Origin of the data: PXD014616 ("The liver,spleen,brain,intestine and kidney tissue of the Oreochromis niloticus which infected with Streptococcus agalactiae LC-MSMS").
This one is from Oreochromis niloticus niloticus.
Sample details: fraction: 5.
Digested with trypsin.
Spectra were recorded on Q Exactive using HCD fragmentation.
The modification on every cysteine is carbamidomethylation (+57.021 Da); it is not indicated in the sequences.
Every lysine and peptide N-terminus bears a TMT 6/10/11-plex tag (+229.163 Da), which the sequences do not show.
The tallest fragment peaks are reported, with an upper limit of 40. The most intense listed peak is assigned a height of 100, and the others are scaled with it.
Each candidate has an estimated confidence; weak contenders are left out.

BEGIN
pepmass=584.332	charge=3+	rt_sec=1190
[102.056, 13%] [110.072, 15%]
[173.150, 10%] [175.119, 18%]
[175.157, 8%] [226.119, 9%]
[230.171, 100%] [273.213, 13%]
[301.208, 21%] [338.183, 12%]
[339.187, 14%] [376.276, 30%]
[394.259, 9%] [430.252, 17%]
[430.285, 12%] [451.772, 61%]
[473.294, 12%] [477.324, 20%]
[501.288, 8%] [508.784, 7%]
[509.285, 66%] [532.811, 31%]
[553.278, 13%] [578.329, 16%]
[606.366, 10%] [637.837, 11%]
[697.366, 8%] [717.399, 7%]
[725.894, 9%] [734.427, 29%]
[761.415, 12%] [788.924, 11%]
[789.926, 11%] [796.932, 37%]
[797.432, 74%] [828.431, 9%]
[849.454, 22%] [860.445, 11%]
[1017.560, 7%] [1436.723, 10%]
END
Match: AKEDDQETK
Conf.: 95%
Elemental formula: C66[13C]12H130N15[15N]3O26 | Intensity explained: 55% | Bond coverage: 7 of 8 | Source protein: Protein phosphatase methylesterase 1 (PPME1, A0A669B581) | Measured neutral mass: 1749.974 Da | Residues whose order the peaks leave open: K2-E3
Labelled peaks: immonium E = 102.056, cleaved tag = 230.171, a1 = 273.213, b1 = 301.208, y1 = 376.276, b3^2 = 394.259, b4^2 = 451.772, y2 = 477.324, b5^2 = 509.285, parent-H2O^3 = 578.329, y3 = 606.366, b7^2 = 637.837, y4-NH3 = 717.399, y8^2 = 725.894, y4 = 734.427, y5 = 849.454, b5 = 1017.560